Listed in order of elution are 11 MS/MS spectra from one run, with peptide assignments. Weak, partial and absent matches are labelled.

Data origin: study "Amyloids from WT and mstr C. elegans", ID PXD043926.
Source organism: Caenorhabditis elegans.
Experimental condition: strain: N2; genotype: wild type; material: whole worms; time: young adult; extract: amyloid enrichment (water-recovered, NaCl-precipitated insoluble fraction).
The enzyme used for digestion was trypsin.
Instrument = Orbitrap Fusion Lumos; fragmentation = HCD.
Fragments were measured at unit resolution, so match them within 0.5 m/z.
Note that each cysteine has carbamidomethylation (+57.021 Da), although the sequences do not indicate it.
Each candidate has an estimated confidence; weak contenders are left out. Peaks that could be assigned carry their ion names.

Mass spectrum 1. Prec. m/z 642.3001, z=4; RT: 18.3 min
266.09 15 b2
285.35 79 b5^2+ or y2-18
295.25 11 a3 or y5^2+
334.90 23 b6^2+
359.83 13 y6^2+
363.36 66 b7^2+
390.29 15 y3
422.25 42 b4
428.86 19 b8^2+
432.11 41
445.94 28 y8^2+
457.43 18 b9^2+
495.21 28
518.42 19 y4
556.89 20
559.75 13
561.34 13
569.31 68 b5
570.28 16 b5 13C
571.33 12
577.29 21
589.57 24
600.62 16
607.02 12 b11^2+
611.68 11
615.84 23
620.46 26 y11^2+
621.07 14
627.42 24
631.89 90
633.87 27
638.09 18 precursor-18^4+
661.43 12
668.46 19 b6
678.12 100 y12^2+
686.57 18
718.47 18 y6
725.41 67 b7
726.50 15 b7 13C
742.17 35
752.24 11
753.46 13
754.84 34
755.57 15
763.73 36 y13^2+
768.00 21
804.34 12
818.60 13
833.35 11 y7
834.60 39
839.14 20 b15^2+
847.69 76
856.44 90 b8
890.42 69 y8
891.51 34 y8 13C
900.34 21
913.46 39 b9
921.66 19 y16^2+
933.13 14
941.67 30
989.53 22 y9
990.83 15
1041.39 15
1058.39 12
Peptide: HQGVM[Oxidation]VGMGQK[Carbamyl]DSYVGDEAQSKR
Confidence in the match: high, 90%
Next best: none in contention

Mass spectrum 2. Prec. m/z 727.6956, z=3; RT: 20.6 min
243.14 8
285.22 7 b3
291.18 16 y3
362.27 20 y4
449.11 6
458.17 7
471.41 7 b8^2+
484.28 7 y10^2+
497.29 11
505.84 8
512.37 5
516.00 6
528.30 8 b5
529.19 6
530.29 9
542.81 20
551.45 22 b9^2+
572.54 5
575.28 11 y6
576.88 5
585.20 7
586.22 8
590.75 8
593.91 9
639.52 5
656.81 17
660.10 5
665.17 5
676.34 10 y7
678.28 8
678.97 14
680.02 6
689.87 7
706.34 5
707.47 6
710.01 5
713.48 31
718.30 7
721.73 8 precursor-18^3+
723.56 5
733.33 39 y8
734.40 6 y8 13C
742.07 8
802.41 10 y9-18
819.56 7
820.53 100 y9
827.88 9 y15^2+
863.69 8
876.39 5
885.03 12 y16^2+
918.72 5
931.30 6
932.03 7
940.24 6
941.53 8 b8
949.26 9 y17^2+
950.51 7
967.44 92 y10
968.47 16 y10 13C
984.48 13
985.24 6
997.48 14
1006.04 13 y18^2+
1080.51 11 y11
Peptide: AVNQDKK[Carbamyl]NCLFSGTNVASGK
Confidence in the match: low, 50%
Next best: AVNQDK[Carbamyl]KNCLFSGTNVASGK [very low, 35%]
These differ only in where the modification sits.
Protein's organism: Caenorhabditis elegans

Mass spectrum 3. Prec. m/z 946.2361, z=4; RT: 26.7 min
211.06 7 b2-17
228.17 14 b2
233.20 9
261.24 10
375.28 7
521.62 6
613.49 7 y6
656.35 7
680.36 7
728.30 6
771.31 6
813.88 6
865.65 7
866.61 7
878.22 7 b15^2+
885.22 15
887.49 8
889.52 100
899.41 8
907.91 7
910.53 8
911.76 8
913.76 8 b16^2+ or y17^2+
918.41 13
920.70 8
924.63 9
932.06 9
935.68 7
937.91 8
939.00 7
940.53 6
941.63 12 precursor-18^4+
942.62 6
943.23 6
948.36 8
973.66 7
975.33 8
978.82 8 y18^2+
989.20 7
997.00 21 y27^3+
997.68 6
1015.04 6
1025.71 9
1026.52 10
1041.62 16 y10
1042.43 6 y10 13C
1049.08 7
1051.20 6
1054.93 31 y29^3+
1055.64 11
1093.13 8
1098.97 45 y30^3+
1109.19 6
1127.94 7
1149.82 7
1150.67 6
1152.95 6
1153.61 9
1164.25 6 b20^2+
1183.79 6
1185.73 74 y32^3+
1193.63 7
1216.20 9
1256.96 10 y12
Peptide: INPYMSSPCHIEVILAEKEDVVSKPTDDAAPKVK via the M+1 peak
Confidence in the match: high, 90%
Next best: none in contention
Protein's organism: Caenorhabditis elegans

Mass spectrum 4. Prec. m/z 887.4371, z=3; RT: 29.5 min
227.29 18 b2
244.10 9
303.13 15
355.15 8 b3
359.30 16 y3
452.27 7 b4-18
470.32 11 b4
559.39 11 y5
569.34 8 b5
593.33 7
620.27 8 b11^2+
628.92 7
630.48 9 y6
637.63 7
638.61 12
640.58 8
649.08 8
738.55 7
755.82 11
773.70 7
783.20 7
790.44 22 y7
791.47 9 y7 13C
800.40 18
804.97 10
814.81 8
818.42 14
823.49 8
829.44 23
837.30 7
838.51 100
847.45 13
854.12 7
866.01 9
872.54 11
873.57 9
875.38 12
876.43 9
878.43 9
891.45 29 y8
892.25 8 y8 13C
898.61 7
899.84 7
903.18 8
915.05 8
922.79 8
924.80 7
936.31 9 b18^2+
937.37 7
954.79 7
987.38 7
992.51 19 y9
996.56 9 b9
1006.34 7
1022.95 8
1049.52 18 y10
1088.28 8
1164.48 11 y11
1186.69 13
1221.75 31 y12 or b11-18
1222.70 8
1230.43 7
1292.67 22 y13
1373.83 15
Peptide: LIQDVANK[Carbamyl]ANEEAGDGTTCATVLAR
Confidence in the match: high, 85%
Next best: something unlisted [very low, 15%]
Protein's organism: Caenorhabditis elegans

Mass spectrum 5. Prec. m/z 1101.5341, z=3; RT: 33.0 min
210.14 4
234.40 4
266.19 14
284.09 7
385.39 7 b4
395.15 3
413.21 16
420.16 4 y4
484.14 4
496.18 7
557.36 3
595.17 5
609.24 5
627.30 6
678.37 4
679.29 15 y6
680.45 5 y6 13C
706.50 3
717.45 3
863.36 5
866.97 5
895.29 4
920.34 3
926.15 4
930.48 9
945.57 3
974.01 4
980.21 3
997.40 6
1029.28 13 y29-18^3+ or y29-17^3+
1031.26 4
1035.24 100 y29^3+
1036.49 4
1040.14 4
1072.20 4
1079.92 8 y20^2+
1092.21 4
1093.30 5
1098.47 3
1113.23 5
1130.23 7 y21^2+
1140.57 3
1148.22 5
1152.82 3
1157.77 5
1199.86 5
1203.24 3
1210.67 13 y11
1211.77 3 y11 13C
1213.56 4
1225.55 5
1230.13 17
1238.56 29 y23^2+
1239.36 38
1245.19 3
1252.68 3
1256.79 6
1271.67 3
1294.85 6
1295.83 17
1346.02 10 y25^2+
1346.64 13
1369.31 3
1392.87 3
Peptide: SLPSVETLGCTSVICSDKTGTLTTN[Deamidated]QMSVSK
Confidence in the match: moderate, 75%
Next best: SLPSVETLGCTSVICSDKTGTLTTNQ[Deamidated]MSVSK [very low, 10%]; something unlisted [very low, 15%]
These differ only in where the modification sits.
Protein's organism: Caenorhabditis elegans

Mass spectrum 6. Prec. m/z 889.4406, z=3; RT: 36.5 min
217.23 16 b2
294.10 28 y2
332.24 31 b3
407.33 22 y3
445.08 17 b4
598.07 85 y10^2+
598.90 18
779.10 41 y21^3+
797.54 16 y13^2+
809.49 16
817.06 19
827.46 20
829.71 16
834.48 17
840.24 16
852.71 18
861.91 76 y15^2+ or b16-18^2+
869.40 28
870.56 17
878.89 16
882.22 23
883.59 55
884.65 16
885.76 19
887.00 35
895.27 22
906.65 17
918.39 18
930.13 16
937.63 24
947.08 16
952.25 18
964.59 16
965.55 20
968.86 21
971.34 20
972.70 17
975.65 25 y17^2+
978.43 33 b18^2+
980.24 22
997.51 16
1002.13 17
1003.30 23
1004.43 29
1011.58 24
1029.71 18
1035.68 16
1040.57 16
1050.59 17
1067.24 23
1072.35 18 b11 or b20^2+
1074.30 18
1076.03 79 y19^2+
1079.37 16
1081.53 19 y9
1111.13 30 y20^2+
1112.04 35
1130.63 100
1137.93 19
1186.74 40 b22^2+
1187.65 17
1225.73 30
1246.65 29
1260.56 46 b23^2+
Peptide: TDDLAAELDGAQRDLRNTSTDLFK via the M+1 peak
Confidence in the match: moderate, 70%
Next best: TDDLAAELDGAQRDLRN[Deamidated]TSTDLFK [very low, 15%]; TDDLAAELDGAQ[Deamidated]RDLRNTSTDLFK [very low, 10%]
The 1 Da shift has two readings: isotope or deamidation.
Protein's organism: Caenorhabditis elegans

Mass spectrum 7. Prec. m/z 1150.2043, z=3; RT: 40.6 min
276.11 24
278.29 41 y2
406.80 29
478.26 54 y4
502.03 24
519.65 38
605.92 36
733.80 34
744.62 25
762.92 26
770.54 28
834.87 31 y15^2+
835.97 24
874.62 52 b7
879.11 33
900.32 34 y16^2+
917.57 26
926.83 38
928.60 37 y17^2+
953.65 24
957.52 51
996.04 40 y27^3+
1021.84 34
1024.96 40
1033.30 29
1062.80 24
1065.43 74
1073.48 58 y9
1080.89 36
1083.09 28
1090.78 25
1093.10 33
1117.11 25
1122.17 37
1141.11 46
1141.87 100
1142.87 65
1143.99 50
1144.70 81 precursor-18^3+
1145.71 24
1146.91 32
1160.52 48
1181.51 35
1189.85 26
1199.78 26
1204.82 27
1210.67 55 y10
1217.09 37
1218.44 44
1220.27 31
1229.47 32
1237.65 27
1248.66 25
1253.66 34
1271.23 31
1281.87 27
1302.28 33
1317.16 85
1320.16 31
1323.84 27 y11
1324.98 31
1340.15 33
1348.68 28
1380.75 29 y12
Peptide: FRCPEALFQPSFLGMESAGIHETSYN[Deamidated]SIMK
Confidence in the match: high, 85%
Next best: something unlisted [very low, 15%]

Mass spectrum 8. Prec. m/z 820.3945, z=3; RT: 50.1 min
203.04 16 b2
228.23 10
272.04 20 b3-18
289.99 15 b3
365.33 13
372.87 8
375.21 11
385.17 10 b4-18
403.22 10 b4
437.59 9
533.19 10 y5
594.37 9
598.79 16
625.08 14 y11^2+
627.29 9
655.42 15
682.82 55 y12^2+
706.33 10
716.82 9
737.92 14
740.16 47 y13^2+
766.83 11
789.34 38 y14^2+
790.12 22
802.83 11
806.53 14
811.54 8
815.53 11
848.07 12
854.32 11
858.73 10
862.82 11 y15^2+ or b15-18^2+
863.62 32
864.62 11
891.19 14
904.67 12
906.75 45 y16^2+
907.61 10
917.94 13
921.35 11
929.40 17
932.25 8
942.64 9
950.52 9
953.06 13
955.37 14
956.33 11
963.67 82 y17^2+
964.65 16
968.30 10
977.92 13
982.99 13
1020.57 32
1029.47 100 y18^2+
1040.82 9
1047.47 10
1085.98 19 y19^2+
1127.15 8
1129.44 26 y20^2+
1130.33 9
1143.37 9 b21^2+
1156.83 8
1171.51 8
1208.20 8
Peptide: AMSIMNSFVN[Deamidated]DVFERIAAEASR
Confidence in the match: high, 85%
Next best: something unlisted [very low, 15%]

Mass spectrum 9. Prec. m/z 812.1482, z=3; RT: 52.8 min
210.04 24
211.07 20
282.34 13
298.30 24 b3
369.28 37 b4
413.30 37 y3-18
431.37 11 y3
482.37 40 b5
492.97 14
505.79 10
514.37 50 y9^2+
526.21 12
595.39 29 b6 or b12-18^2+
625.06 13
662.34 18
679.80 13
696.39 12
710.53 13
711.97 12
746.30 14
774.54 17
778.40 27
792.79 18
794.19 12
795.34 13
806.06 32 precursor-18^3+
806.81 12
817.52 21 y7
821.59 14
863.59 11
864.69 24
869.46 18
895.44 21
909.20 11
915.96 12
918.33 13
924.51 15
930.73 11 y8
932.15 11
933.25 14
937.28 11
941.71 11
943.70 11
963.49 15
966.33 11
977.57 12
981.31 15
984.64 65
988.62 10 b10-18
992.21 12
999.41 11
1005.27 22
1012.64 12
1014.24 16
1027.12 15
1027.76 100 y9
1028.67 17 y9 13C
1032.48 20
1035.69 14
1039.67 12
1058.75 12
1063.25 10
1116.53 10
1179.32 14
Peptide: ALIAIITNPVNSTVPIASEVLK[Carbamyl]K
Confidence in the match: very low, 30%
Next best: ALIAIITNPVNSTVPIASEVLKK[Carbamyl] [very low, 10%]; something unlisted [low, 60%]
These differ only in where the modification sits.

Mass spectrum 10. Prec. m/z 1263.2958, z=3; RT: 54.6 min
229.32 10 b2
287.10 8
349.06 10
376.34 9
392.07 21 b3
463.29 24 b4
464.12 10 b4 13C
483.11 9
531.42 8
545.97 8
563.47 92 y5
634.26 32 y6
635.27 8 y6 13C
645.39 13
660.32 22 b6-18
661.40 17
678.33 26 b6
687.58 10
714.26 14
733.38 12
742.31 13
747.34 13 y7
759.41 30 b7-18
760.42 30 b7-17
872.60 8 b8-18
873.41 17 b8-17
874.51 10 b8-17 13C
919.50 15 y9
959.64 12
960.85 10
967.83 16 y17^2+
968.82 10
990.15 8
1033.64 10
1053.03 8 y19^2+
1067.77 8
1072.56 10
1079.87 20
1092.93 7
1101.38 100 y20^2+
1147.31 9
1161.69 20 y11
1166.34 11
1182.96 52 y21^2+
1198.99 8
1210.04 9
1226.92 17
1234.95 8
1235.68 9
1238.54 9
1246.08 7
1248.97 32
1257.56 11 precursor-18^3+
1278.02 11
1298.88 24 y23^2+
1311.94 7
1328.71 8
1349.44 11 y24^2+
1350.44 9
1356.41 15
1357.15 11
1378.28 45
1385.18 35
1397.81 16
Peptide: DLYANTVLSGGTTMYPGIADRMQK[Carbamyl]EITALAPSTMK
Confidence in the match: low, 60%
Next best: something unlisted [low, 40%]

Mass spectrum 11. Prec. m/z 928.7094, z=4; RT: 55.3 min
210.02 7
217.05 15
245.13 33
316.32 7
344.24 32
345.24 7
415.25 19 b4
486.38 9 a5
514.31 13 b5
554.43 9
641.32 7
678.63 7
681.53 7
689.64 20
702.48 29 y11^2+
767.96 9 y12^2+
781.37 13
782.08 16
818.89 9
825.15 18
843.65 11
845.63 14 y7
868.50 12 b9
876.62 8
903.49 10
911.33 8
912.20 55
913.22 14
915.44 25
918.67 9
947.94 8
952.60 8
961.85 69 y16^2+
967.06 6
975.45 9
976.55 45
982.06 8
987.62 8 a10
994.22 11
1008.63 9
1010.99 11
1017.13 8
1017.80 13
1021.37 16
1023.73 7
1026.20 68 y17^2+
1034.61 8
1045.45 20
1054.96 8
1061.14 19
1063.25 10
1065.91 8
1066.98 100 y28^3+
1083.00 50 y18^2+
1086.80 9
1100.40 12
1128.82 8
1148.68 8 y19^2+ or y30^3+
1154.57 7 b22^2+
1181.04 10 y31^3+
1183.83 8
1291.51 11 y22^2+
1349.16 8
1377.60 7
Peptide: AVPFVPISGFNGDNMLEVSSN[Deamidated]MPWFKGWAVERK via the M+1 peak
Confidence in the match: moderate, 70%
Next best: AVPFVPISGFN[Deamidated]GDNMLEVSSNMPWFKGWAVERK via the M+1 peak [very low, 15%]; something unlisted [very low, 15%]
Protein's organism: Caenorhabditis elegans